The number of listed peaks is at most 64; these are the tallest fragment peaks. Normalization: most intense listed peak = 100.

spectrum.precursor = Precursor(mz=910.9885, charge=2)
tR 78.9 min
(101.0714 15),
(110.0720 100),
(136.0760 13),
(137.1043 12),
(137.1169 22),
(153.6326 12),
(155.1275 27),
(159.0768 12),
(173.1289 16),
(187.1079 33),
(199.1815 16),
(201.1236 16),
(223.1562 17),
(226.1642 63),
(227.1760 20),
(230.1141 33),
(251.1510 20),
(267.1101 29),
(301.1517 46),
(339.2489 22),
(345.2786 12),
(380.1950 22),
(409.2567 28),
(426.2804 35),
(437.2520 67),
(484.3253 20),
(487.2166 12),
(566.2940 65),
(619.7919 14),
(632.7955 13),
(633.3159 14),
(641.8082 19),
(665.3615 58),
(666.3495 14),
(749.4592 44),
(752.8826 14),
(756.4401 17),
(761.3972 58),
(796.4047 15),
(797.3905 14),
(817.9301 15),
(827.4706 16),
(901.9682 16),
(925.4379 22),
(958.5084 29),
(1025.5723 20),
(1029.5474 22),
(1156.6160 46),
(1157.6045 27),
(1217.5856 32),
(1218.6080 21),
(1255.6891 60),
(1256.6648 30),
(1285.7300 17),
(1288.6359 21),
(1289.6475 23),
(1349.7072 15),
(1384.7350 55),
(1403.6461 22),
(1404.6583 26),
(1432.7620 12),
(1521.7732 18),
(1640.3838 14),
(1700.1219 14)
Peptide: SVLHEVMEQQTLSIAK[Label:13C(6)15N(2)]
Probability: 99%
Mods: a heavy SILAC label on K16
Chemical formula: C72[13C]6H133N19[15N]2O26S
Precursor mass error: +1.7 ppm
Share of listed intensity explained: 62%
Backbone bonds with an ion: 12 of 15
Protein: DNA replication licensing factor MCM4 (MCM4, P33991)
Location: 585-600
Observed mass: 1819.962 Da
Identified fragments:
(101.0714 15) Imm-Q,
(110.0720 100) Imm-H,
(136.0760 13) unknown,
(137.1043 12) unknown,
(137.1169 22) y1-H2O,
(153.6326 12) unknown,
(155.1275 27) y1,
(159.0768 12) unknown,
(173.1289 16) internal-LS-CO,
(187.1079 33) b2,
(199.1815 16) unknown,
(201.1236 16) internal-LS,
(223.1562 17) internal-LH-CO,
(226.1642 63) y2,
(227.1760 20) unknown,
(230.1141 33) internal-QT,
(251.1510 20) internal-LH,
(267.1101 29) internal-HE,
(301.1517 46) unknown,
(339.2489 22) y3,
(345.2786 12) unknown,
(380.1950 22) internal-LHE,
(409.2567 28) y4-NH3,
(426.2804 35) y4,
(437.2520 67) b4,
(484.3253 20) unknown,
(487.2166 12) internal-EQQT,
(566.2940 65) b5,
(619.7919 14) unknown,
(632.7955 13) unknown,
(633.3159 14) unknown,
(641.8082 19) b11²⁺,
(665.3615 58) b6,
(666.3495 14) unknown,
(749.4592 44) unknown,
(752.8826 14) y13-NH3²⁺,
(756.4401 17) unknown,
(761.3972 58) y13²⁺,
(796.4047 15) b7,
(797.3905 14) unknown,
(817.9301 15) y14²⁺,
(827.4706 16) unknown,
(901.9682 16) unknown,
(925.4379 22) b8,
(958.5084 29) unknown,
(1025.5723 20) y9,
(1029.5474 22) unknown,
(1156.6160 46) y10,
(1157.6045 27) unknown,
(1217.5856 32) unknown,
(1218.6080 21) unknown,
(1255.6891 60) y11,
(1256.6648 30) unknown,
(1285.7300 17) unknown,
(1288.6359 21) unknown,
(1289.6475 23) unknown,
(1349.7072 15) unknown,
(1384.7350 55) y12,
(1403.6461 22) unknown,
(1404.6583 26) unknown,
(1432.7620 12) unknown,
(1521.7732 18) y13,
(1640.3838 14) unknown,
(1700.1219 14) unknown

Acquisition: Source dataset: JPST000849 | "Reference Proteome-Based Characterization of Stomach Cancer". Source organism: Homo sapiens. The sample: strain: SNU-16; material: cells; health: stomach cancer; fraction: fraction 6. Protease for the digest: trypsin. Fragmentation by HCD; spectra measured on Q Exactive.